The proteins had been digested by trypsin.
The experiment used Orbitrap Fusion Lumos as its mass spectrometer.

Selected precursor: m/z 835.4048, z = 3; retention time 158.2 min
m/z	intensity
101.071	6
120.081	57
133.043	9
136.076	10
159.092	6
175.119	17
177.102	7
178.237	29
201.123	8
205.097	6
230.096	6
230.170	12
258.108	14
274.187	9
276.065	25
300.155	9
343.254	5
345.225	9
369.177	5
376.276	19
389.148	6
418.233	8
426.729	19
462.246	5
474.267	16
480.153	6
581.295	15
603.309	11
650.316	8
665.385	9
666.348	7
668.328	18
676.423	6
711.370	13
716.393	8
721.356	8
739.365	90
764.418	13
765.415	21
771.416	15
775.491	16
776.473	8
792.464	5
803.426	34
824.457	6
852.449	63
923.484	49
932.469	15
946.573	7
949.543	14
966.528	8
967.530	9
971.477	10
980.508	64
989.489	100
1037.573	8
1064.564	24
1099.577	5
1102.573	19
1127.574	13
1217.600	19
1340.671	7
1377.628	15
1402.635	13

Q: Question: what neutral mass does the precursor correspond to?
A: Applying (m/z − 1.00728) × 3 yields 2503.193 Da.

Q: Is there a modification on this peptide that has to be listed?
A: Yes. Present: a TMT 6/10/11-plex tag on the N-terminus and carbamidomethylation on C10.

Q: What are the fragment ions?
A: y1 = 175.119, y2 = 274.187, y3 = 345.225, y4 = 474.267, y5 = 603.309, y6 = 716.393, y7 = 803.426, y8 = 932.469, y9 = 989.489, y10 = 1102.573, y11 = 1217.600, y12 = 1377.628, b2 = 418.233, b3 = 581.295, b4 = 668.328, b5 = 739.365, b6 = 852.449, b7 = 923.484, b8 = 980.508, b9 = 1127.574, b11 = 1402.635, y9-H2O = 971.477, b4-H2O = 650.316, b5-H2O = 721.356, a5 = 711.370, a6 = 824.457, a9 = 1099.577, int. GF-CO = 177.102, int. SL = 201.123, int. GF = 205.097, int. C(cam)D = 276.065, int. IGE = 300.155, int. C(cam)DI = 389.148, int. GFC(cam)D = 480.153, Imm-F = 120.081, Imm-C(cam) = 133.043, Imm-Y = 136.076, cleaved tag = 230.170

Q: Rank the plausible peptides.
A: (tmt)-GMYSALAGFC(cam)DIGESLEEAVR, probability 0.99

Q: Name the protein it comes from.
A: NAD(+) diphosphatase (NUDT13, A0ABI7ZQ66), residues 223 to 243.